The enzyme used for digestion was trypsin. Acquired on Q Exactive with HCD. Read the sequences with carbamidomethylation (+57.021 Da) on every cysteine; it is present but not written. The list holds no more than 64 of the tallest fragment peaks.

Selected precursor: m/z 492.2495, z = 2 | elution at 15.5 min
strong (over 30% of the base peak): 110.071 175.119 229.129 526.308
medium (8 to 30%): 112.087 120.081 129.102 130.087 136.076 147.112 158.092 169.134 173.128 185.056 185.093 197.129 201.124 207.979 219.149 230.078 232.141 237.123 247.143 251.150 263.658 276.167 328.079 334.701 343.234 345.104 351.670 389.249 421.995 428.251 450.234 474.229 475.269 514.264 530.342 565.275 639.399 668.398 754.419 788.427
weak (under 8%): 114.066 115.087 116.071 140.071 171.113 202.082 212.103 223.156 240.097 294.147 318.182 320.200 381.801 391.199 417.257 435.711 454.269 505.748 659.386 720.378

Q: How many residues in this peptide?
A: Peptide length = 8 residues.

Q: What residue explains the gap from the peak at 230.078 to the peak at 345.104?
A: They sit 115.026 apart, and that matches aspartate (D) (residue mass 115.027).

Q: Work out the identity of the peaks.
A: 175.119 [y1], 276.167 [y2], 389.249 [y3], 526.308 [y4], 263.658 [y4 2+], 639.399 [y5], 320.200 [y5 2+], 754.419 [y6], 230.078 [b2], 345.104 [b3], 158.092 [y1-NH3], 328.079 [b3-NH3], 202.082 [a2], 110.071 [imm. H], 112.087 [imm. R-NH3]

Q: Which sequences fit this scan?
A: DNDIHLTR, firm

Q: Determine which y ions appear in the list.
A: y1, y2, y3, y4, y5 and y6.

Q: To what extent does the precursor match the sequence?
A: The calculated m/z is 492.2489, so the error is +1.3 ppm.